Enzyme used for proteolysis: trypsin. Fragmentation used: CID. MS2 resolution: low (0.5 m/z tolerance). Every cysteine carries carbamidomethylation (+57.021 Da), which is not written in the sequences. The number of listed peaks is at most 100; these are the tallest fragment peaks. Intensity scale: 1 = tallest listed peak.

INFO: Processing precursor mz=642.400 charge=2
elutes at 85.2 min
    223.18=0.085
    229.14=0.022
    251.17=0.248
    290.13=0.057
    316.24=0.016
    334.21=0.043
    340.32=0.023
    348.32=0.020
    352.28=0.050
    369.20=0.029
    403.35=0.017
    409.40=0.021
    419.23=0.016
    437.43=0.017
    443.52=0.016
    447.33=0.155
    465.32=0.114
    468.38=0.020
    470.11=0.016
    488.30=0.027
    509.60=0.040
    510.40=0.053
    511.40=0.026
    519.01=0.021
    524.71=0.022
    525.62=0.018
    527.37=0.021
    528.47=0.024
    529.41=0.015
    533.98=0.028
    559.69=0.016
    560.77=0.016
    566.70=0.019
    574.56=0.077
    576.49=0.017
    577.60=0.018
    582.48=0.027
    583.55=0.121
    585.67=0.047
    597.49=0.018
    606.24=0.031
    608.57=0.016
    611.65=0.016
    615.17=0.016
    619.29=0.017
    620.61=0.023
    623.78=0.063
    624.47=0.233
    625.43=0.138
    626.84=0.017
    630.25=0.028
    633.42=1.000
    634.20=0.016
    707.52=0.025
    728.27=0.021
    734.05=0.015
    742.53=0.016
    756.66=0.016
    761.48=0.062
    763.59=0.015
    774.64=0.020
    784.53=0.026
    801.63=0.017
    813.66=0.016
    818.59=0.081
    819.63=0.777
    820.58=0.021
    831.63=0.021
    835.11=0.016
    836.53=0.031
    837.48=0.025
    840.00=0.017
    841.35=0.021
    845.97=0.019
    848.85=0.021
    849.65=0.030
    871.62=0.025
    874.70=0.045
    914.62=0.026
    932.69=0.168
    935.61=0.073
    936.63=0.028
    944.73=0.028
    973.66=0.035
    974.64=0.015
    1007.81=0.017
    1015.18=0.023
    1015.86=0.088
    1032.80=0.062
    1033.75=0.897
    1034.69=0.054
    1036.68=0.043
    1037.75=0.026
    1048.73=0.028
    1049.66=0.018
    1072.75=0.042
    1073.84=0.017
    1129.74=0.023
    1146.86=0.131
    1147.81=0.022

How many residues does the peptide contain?
Its length is 13 residues.

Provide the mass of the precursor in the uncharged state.
Take the m/z, subtract 1.00728, multiply what remains by 2, and you get 1282.785 Da.

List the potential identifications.
HLTIPVIGIGAGK[+8.0142]
Match confidence: 0.99

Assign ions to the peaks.
y4 340.32
y6 510.40
y9 819.63
y10 932.69
y11 1033.75
y12 1146.86
b2 251.17
b3 352.28
b4 465.32
b8 831.63
b9 944.73
b11 1072.75
b12 1129.74
b3-H2O 334.21
b4-H2O 447.33
a2 223.18
a10 973.66
precursor-H2O++ 633.42
y9 M+1 820.58
y11 M+1 1034.69
b11 M+1 1073.84
y12 M+1 1147.81

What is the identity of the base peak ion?
The peak at m/z 633.42 belongs to precursor-H2O++, i.e. the whole peptide after loss of water.

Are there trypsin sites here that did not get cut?
There are none.

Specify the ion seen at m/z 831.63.
The ion at m/z 831.63 is b8, corresponding to the first 8 residues (HLTIPVIG), charge 1+.